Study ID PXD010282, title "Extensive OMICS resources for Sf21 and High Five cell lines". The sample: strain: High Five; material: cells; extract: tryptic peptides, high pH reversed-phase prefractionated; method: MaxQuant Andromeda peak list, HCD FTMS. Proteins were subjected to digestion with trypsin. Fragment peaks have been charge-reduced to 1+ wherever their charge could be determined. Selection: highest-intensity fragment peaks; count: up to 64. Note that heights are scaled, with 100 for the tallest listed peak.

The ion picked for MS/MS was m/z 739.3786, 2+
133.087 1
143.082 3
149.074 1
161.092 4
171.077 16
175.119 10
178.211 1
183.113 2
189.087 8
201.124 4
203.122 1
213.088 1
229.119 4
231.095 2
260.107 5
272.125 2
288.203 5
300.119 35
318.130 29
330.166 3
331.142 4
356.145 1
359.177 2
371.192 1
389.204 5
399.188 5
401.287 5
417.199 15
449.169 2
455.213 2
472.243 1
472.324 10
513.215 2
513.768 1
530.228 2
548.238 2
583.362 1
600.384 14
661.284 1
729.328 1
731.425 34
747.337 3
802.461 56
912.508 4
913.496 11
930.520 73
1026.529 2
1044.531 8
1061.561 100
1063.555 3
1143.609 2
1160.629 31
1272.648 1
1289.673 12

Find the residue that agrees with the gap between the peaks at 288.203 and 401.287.
The match is leucine or isoleucine (L/I): gap 113.084, residue mass 113.084.

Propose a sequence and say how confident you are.
1. STEVMQAMQALIR | confident

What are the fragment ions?
y9 (1061.561); y8 (930.520); y7 (802.461); b3-18 (300.119); y6 (731.425); y10 (1160.629); b3 (318.130); b2-18 (171.077); b4 (417.199); y5 (600.384); y11 (1289.673); y8-17 (913.496); y4 (472.324); y1 (175.119); b2 (189.087); y9-17 (1044.531); y2 (288.203); y3 (401.287); b4-18 (399.188); int MQ (260.107); a4 (389.204); int MQA (331.142); int EV-28 (201.124); int EV (229.119); a2 (161.092); b7 (747.337); int TEV (330.166); b5 (548.238); y10-17 (1143.609); b5-18 (530.228); int VMQ (359.177); y5-17 (583.362); y11-17 (1272.648); b7-18 (729.328)

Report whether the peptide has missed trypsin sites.
No.